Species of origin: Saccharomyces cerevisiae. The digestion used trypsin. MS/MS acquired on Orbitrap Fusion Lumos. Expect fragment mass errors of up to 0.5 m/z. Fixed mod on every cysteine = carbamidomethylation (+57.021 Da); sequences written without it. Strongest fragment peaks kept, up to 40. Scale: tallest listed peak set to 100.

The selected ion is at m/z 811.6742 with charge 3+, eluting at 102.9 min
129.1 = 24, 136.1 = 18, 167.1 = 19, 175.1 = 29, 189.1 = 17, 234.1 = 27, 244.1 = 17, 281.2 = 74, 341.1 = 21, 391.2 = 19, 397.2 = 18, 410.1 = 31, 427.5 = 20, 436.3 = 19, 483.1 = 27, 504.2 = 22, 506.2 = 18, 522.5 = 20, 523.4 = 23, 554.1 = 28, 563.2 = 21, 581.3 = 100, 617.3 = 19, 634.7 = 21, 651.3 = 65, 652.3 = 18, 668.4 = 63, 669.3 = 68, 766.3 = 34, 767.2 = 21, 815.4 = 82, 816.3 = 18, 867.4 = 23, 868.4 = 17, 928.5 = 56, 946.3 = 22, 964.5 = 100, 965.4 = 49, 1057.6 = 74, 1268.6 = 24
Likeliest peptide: GSDKDNNS[Phospho]VEDNNPTDFLTDR
Match confidence: leaning
Competing matches: GS[Phospho]DKDNNSVEDNNPTDFLTDR (doubtful)
The peaks do not settle the modification site.
From protein: Uncharacterized protein YBL086C (YBL086C, P38177); Protein's organism: Saccharomyces cerevisiae; Measured neutral mass: 2432.001 Da
Peak labels, assuming the first:
129.1 = 24 none, 136.1 = 18 none, 167.1 = 19 none, 175.1 = 29 y1, 189.1 = 17 none, 234.1 = 27 none, 244.1 = 17 none, 281.2 = 74 none, 341.1 = 21 none, 391.2 = 19 y3, 397.2 = 18 none, 410.1 = 31 none, 427.5 = 20 none, 436.3 = 19 none, 483.1 = 27 none, 504.2 = 22 y4, 506.2 = 18 none, 522.5 = 20 none, 523.4 = 23 none, 554.1 = 28 none, 563.2 = 21 none, 581.3 = 100 none, 617.3 = 19 b6, 634.7 = 21 none, 651.3 = 65 y5, 652.3 = 18 y5 M+1, 668.4 = 63 none, 669.3 = 68 b12-H2O++, 766.3 = 34 y6, 767.2 = 21 y6 M+1, 815.4 = 82 none, 816.3 = 18 none, 867.4 = 23 y7, 868.4 = 17 none, 928.5 = 56 none, 946.3 = 22 none, 964.5 = 100 y8, 965.4 = 49 none, 1057.6 = 74 none, 1268.6 = 24 none